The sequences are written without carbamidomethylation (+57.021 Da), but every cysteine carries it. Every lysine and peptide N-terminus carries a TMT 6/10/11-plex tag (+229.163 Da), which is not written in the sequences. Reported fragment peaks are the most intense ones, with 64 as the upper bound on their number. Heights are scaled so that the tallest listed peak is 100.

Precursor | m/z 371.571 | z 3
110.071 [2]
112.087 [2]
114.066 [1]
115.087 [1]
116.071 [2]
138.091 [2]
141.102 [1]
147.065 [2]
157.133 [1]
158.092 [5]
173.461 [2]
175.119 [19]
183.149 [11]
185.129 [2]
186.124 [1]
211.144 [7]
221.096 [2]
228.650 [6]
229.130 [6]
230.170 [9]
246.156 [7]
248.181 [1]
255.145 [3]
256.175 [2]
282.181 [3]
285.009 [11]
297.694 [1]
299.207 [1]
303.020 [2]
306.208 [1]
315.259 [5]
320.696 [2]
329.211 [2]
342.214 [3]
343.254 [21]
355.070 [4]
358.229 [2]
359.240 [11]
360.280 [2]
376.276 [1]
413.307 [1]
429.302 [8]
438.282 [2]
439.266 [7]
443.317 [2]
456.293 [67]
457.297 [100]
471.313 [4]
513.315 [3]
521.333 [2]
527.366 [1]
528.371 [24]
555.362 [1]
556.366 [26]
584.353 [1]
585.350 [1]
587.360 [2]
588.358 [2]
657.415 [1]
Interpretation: LNVTPLAR (99%)
Modified residues: only the fixed ones; Molecular formula: C47[13C]4H90N13[15N]O13; Theoretical neutral mass: 1111.6916 Da; Intensity explained: 83%; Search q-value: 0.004; Protein match: Acetyl-CoA acetyltransferase, mitochondrial (ACAT1, P24752); Neutral mass: 1111.691 Da
Identified fragments:
imm(R-NH3) 112.087
int LA-CO 157.133
y1-NH3+ 158.092
y1+ 175.119
int PL-CO 183.149
int LA 185.129
int PL 211.144
y4++ 228.650
y2-NH3+ 229.130
whole tag 230.170
y2+ 246.156
int PLA 282.181
a1+ 315.259
y3-NH3+ 342.214
b1+ 343.254
y3+ 359.240
a2+ 429.302
y4-H2O+ 438.282
y4-NH3+ 439.266
y4+ 456.293
b2+ 457.297
a3+ 528.371
b3+ 556.366
b4+ 657.415

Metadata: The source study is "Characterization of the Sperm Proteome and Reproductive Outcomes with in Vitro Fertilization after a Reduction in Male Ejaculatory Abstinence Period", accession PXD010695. Derived from Homo sapiens. The sample: material: sperm from semen; clinical group: normal. Protease used: trypsin. Instrument and fragmentation method: Orbitrap Fusion, HCD.